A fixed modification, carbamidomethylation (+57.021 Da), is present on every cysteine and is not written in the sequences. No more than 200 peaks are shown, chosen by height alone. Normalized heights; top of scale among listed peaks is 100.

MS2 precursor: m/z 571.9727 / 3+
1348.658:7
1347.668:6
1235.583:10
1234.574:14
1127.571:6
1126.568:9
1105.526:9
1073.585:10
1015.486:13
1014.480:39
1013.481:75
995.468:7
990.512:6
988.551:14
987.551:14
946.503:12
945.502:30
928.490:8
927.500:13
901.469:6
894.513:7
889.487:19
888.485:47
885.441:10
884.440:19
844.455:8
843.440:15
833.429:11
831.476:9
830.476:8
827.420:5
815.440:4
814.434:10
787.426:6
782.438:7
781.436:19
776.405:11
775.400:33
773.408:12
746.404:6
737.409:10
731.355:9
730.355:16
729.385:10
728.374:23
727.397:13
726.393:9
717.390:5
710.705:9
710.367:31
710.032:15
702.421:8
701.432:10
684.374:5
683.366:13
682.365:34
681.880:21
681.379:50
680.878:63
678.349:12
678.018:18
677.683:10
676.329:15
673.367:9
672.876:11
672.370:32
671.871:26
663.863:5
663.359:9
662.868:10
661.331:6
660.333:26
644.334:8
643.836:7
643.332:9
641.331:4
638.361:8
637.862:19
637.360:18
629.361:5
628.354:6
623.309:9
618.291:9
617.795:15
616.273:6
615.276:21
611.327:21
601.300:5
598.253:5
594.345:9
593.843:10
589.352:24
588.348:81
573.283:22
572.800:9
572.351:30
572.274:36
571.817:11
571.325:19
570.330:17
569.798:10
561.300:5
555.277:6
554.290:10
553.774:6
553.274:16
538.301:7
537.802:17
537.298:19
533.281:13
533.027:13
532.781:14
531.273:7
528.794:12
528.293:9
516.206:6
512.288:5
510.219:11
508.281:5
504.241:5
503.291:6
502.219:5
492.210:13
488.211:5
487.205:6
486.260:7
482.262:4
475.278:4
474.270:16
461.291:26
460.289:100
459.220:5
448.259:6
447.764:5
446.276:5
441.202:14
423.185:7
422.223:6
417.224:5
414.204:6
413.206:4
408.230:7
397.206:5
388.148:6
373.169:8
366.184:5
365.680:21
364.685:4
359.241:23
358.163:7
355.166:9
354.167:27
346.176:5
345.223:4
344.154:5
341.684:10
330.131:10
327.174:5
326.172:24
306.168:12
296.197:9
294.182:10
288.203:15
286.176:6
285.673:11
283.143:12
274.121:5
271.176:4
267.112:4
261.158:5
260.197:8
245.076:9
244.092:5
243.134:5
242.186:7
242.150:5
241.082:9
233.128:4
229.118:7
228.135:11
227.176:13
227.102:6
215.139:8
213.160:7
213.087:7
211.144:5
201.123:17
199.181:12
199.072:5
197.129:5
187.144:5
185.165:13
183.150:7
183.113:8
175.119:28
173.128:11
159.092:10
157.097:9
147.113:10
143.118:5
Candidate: (-17.03)-QEISSLKDELQTALR 99%
Mods: cyclisation to pyroglutamate on the N-terminus; Elemental formula: C73H124N20O27; Error: +1.0 ppm; Explained intensity: 43%; Backbone bonds with an ion: 13 of 14; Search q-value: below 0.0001; Protein's organism: Homo sapiens; Measured neutral mass: 1712.896 Da; Stretches of unproven order: Q1-E2
Assigned peaks: 175.119 [y1+], 288.203 [y2+], 359.241 [y3+], 460.289 [y4+], 588.348 [y5+], 701.432 [y6+], 830.476 [y7+], 945.502 [y8+], 537.298 [y9++], 593.843 [y10++], 637.360 [y11++], 680.878 [y12++], 241.082 [b2+], 354.167 [b3+], 441.202 [b4+], 884.440 [b8+], 1013.481 [b9+], 1126.568 [b10+], 271.176 [y2-NH3+], 285.673 [y5-H2O++], 528.293 [y9-H2O++], 528.794 [y9-NH3++], 628.354 [y11-H2O++], 671.871 [y12-H2O++], 672.370 [y12-NH3++], 423.185 [b4-H2O+], 510.219 [b5-H2O+], 623.309 [b6-H2O+], 995.468 [b9-H2O+], 555.277 [b10-NH3++], 213.087 [a2+], 326.172 [a3+], 413.206 [a4+], 173.128 [IS-CO internal], 183.113 [IS-H2O internal], 201.123 [IS internal], 215.139 [EI-CO internal], 242.150 [LQ internal], 242.186 [LK internal], 243.134 [EI internal], 245.076 [DE internal], 286.176 [TAL internal], 358.163 [DEL internal], 486.260 [LKDE internal], 327.174 [a3+ iso1], 461.291 [y4+ iso1], 537.802 [y9++ iso1], 538.301 [y9++ iso2], 589.352 [y5+ iso1], 594.345 [y10++ iso1], 637.862 [y11++ iso1], 638.361 [y11++ iso2], 672.876 [y12-NH3++ iso1], 681.379 [y12++ iso1], 681.880 [y12++ iso2], 885.441 [b8+ iso1], 946.503 [y8+ iso1], 1014.480 [b9+ iso1], 1015.486 [b9+ iso2], 1127.571 [b10+ iso1]

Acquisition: Derived from Homo sapiens. Conditions of this sample: strain: HEK-293T; material: cells; genotype: Flag empty vector; treatment: anti-Flag immunoprecipitation; time: 48 h after transfection; extract: Flag M2-agarose pull-down, SDS-PAGE. Digested with trypsin. For these measurements the instrument was Orbitrap Fusion Lumos and fragmentation was done by HCD.